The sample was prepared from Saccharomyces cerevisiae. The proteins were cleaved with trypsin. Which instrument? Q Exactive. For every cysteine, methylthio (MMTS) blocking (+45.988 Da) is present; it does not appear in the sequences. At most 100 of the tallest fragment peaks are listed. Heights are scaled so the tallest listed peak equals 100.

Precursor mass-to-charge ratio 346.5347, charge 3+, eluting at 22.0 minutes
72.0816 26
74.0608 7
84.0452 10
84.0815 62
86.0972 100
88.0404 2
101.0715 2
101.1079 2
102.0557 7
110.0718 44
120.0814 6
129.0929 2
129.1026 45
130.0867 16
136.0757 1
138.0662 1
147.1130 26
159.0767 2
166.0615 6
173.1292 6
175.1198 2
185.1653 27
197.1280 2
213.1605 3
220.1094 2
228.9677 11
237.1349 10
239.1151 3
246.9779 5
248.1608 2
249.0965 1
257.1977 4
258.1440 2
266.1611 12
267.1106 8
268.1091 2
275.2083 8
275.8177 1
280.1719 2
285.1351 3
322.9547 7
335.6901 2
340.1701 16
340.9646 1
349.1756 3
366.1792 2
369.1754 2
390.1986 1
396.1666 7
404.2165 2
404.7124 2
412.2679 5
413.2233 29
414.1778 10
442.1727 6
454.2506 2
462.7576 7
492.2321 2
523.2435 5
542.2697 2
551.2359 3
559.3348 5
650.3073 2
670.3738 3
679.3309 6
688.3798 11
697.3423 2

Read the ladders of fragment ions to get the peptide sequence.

The neutral mass of the precursor (m/z 346.5347, 3+) is 1036.582 Da.

The y-ion series, read from the C-terminus, with a start of 19.018 (water plus a proton):
y1 147.1130: +128.0952 = K
y2 275.2083: +128.0953 = K
y3 412.2679: +137.0596 = H
y4 559.3348: +147.0669 = F
y5 688.3798: +129.0450 = E
From the last y ion to the whole peptide (MH+): 349.21 = residues not identified by this step

Putting the steps together: {349.21}EFHKK. This is not a full sequence.

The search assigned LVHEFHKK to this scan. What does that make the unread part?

349.21 = LVH (calculated 349.211)
Calculated mass 1036.582 Da; observed 1036.582 Da.

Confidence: confident, 99%
Assignments:
mz,ion
72.08,imm V
74.06,y1++
84.05,imm E-H2O
84.08,imm K-NH3
86.10,imm L/I
101.11,imm K
102.06,imm E
110.07,imm H
120.08,imm F
129.10,y1-H2O
130.09,y1-NH3
147.11,y1
185.17,a2
213.16,b2
237.13,int VH
239.12,int HE-CO
257.20,y2-H2O
266.16,int HK
267.11,int HE
275.21,y2
275.82,y6+++
280.17,y4++
285.14,int FH
335.69,y5-H2O++
366.18,int VHE
396.17,int HEF-H2O
404.22,y6-H2O++
404.71,y6-NH3++
412.27,y3
413.22,y6++
414.18,int HEF
462.76,y7++
542.27,int EFHK
551.24,int HEFH
559.33,y4
670.37,y5-H2O
688.38,y5